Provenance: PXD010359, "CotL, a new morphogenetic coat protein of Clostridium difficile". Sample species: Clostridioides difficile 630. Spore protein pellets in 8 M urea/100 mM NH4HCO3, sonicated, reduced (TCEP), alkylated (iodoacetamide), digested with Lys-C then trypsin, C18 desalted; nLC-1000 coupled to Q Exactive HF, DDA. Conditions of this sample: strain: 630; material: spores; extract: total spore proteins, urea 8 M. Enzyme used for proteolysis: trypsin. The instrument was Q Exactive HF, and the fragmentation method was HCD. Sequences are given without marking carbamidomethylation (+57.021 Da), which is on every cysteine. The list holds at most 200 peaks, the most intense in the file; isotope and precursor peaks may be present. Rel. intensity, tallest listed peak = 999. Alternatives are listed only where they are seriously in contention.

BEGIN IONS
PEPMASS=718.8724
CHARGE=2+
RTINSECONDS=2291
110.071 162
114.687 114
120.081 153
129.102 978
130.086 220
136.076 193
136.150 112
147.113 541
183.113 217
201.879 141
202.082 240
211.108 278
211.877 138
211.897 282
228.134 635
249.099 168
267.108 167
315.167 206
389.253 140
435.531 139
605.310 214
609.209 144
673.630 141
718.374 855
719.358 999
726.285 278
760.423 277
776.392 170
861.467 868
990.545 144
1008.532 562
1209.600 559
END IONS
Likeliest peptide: LNSNFTEELNKK [almost certain]
PTMs: none
Calculated mass: 1435.7307 Da
Precursor mass error: -0.3 ppm
Backbone bonds with an ion: 7 of 11
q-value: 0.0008
Labelled peaks:
ion	m/z
imm(F)	120.081
y1-H2O+	129.102
y1-NH3+	130.086
y1+	147.113
internal-NS	202.082
b2-NH3+	211.108
b2+	228.134
b3+	315.167
y3+	389.253
y10++	605.310
y6+	760.423
y7+	861.467
y8+	1008.532
y10+	1209.600